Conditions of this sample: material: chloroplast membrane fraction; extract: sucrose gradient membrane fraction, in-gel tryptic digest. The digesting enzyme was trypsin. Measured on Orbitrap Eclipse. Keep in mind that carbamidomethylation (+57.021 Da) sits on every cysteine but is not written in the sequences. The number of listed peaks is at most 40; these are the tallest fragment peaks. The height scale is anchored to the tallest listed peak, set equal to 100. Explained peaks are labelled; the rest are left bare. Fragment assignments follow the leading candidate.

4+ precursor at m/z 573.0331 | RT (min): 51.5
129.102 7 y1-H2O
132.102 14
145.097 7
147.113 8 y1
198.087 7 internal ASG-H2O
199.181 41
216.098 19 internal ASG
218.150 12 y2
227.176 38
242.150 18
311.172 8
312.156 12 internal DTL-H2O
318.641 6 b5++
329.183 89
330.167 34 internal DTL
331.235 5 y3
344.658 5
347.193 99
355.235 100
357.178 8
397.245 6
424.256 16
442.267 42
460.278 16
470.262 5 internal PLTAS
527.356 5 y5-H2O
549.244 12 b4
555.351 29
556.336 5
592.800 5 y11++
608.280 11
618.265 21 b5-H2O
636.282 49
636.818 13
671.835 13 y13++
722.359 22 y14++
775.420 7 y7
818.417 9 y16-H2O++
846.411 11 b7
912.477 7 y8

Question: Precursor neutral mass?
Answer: Neutral mass = 4 × (m/z − 1.00728) = 2288.103 Da.

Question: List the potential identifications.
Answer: DRYNSPLTASGNTHDDTLLAK
Conf.: 99%
Competing matches: -

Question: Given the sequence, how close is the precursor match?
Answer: Referenced to the computed m/z of 573.0331, the error is 0.0 ppm.

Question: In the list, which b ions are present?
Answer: b4, b5 and b7.

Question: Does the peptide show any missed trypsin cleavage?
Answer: After R2; 1 in total.